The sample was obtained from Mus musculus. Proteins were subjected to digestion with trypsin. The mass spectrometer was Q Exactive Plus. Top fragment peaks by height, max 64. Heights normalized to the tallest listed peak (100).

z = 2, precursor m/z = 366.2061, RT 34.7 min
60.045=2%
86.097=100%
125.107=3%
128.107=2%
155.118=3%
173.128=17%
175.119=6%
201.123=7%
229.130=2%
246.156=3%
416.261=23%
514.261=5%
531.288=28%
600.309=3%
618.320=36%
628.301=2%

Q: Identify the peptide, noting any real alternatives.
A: LSN[+0.9840]GLAR
Probability correct: 0.99

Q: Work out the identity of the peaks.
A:
60.045 Imm-S
86.097 Imm-L/I
173.128 a2
175.119 y1
201.123 b2
229.130 y2-17
246.156 y2
416.261 y4
514.261 y5-17
531.288 y5
600.309 y6-18
618.320 y6

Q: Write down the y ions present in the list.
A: y1, y2, y4, y5 and y6.